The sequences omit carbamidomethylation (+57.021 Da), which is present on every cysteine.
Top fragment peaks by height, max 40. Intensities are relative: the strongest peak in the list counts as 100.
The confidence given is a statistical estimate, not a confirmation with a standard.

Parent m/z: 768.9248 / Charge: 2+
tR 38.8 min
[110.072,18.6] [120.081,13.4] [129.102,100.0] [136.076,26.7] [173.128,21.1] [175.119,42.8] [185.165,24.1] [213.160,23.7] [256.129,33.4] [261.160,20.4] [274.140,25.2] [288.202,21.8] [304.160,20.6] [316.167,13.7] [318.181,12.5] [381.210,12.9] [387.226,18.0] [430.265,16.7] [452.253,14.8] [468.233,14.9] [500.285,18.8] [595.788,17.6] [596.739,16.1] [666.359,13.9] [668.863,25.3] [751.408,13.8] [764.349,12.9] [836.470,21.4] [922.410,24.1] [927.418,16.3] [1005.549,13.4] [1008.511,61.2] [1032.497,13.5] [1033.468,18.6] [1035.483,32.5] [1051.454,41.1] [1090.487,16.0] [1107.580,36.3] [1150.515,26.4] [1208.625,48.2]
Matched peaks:
175.12	y1 +R
666.36	y5
836.47	y7 +AV
1008.51	y9 +GD
1107.58	y10 +V
1208.63	y11 +T
668.86	y12^2 +K
430.27	b4
173.13	a2
136.08	imm(Y)
Leading candidate: SLKTVGDAVSYIQR (0.99)
Error: +2.8 ppm; Matched intensity: 32%; Protein: Acyl carrier protein (acpP, Q0RE12); Residues: 63-76; Species: Frankia alni
Probably mixed in: LVYAYYTSATDNR (2+), giving b2 213.16, y7 764.35, y8 927.42, b9 1032.50, y9 1090.49

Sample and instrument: The sample under study is from Frankia alni ACN14a. Sample details: strain: ACN14a. The digestion used trypsin. Spectra were acquired on Q Exactive.